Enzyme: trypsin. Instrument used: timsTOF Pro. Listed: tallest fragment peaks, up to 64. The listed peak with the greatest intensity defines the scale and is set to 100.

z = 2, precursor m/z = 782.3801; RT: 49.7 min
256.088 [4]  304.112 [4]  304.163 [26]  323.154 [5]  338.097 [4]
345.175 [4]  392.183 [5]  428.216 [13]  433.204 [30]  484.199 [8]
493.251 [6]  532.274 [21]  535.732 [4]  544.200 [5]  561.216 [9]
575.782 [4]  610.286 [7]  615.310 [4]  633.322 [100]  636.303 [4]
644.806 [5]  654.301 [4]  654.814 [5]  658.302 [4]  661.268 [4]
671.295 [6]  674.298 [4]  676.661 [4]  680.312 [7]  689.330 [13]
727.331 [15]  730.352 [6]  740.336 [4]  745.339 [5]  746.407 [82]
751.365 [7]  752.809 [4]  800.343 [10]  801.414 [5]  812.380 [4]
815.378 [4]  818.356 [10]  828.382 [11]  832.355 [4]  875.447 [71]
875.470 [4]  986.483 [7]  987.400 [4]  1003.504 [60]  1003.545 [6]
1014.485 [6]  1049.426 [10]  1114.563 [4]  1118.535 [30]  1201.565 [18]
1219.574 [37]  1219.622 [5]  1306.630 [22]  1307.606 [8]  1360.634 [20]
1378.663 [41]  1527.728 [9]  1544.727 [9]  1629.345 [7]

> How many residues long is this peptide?
The peptide is 14 residues long.

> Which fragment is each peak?
304.163 (y2 +ER); 433.204 (y3 +E); 532.274 (y4 +V); 633.322 (y5 +T); 746.407 (y6 +L); 875.447 (y7 +E); 1003.504 (y8 +Q); 1118.535 (y9 +D); 1219.574 (y10 +T); 689.330 (y12(2+) +AS); 345.175 (b4); 818.356 (b8); 615.310 (y5-H2O); 986.483 (y8-NH3); 493.251 (y8-H2O(2+)); 1201.565 (y10-H2O); 644.806 (y11-H2O(2+)); 1360.634 (y12-NH3); 730.352 (y13-NH3(2+)); 428.216 (b5-H2O); 671.295 (b7-H2O); 800.343 (b8-H2O); 1014.485 (b10-H2O)

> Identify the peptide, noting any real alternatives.
1. SVASTDQELTVEER [secure]

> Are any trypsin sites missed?
None present.

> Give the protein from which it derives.
Checkpoint signal transducer rad24 (rad24, P42656), residues 31 to 44.

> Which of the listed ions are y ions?
y2, y3, y4, y5, y6, y7, y8, y9, y10 and y12.

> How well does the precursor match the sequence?
Using the theoretical m/z of 782.3785, one obtains an error of +2.1 ppm.